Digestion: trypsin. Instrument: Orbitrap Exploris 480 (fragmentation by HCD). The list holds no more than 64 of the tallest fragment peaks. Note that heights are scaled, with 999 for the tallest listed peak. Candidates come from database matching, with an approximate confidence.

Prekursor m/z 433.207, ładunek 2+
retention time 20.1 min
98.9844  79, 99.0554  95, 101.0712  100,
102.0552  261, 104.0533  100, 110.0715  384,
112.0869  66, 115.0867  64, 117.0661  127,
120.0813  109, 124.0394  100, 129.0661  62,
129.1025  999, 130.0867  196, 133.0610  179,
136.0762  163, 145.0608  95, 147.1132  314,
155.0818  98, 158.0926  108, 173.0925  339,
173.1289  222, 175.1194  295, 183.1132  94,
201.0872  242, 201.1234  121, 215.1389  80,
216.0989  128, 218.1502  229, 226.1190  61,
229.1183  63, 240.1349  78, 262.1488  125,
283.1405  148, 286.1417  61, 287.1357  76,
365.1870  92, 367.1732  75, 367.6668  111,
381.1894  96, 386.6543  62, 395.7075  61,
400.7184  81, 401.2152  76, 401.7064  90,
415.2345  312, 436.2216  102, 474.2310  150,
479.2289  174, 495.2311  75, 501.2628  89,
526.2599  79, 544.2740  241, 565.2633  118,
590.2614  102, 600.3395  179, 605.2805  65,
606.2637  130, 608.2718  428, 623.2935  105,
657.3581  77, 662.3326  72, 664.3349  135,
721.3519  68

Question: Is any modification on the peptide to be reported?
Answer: Yes. Mods: oxidation on M6.

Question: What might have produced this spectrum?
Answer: GSIENM[+15.9949]AK (prob. 99%)

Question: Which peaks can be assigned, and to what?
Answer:
147.1132  y(1)
218.1502  y(2)
365.1870  y(3)
479.2289  y(4)
608.2718  y(5)
721.3519  y(6)
145.0608  b(2)
129.1025  y(1)-H2O
130.0867  y(1)-NH3
201.1234  y(2)-NH3
544.2740  y(5)-CH4SO
590.2614  y(5)-H2O
657.3581  y(6)-CH4SO
240.1349  b(3)-H2O
117.0661  a(2)
102.0552  imm E
104.0533  imm M